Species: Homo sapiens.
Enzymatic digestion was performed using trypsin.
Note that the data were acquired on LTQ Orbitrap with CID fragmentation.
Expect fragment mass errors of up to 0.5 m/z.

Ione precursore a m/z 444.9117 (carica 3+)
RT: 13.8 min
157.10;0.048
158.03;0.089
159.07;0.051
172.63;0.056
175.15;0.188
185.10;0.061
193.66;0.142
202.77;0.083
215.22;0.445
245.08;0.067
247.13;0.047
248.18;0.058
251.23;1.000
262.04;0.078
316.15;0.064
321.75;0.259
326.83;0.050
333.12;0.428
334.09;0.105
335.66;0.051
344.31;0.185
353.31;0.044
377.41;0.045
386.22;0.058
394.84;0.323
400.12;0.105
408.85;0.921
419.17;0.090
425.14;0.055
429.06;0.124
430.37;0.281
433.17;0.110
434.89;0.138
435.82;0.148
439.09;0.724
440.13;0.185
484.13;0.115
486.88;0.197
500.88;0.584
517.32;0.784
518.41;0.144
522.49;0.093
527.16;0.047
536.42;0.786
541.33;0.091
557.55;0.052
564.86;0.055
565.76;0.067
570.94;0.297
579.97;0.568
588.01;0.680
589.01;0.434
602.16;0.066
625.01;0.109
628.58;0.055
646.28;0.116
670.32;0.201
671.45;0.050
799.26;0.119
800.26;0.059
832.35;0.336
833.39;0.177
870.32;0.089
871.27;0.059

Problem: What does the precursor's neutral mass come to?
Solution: Using (m/z − 1.00728) × 3, the mass is 1331.713 Da.

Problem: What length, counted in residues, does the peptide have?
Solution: The peptide has 9 residues.

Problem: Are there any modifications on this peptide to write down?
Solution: Yes. On the peptide: a TMT 6/10/11-plex tag on the N-terminus.

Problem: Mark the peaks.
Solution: y1 = 175.15 | y2 = 262.04 | y3 = 333.12 | y5 = 517.32 | y6 = 646.28 | y7 = 832.35 | b1 = 386.22 | b1^2 = 193.66 | b2^2 = 251.23 | b3^2 = 344.31 | b4^2 = 408.85 | b6^2 = 500.88 | b7^2 = 536.42 | b8^2 = 579.97 | y1-18 = 157.10 | y1-17 = 158.03 | y2-17 = 245.08 | y3-17 = 316.15 | b2-17 = 484.13 | b3-17 = 670.32 | b8-18^2 = 570.94 | precursor-18^3 = 439.09 | y5+i = 518.41 | b3-17+i = 671.45 | y7+i = 833.39

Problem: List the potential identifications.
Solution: [TMT6plex]-RDWEAIASR
Estimated confidence: very strong

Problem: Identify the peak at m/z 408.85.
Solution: What appears at m/z 408.85 is b4^2, namely the first 4 residues (RDWE), charge 2+.